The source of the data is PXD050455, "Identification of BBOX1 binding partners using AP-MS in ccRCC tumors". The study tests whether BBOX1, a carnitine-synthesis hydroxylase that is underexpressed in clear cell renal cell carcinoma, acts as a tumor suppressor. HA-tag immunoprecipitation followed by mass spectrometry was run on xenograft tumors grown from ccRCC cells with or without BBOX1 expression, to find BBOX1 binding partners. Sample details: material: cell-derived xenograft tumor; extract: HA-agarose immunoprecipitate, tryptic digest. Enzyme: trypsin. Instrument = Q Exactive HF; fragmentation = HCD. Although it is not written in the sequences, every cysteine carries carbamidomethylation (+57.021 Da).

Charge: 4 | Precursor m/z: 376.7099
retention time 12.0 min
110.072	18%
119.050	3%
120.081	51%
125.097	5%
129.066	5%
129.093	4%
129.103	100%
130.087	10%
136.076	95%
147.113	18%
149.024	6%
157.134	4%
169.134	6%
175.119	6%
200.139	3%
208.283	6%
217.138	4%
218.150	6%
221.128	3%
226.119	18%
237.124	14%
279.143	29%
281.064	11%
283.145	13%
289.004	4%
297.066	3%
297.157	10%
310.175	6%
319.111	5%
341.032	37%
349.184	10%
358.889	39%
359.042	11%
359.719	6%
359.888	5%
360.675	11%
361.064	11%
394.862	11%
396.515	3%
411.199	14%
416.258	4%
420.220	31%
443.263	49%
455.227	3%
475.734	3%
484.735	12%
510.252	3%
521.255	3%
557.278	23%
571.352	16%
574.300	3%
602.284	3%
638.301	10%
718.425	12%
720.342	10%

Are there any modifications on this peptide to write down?
No, nothing to report.

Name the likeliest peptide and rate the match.
TDKQEALFKPQAK
Estimated probability: 0.99

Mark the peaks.
imm F = 120.081 | y1-H2O = 129.103 | y1-NH3 = 130.087 | y1 = 147.113 | y2-H2O = 200.139 | y2 = 218.150 | b4^2+ = 237.124 | internal-PQA = 297.157 | y6^2+ = 359.719 | y7^2+ = 416.258 | y4 = 443.263 | b4-H2O = 455.227 | y5 = 571.352 | b5 = 602.284 | y6 = 718.425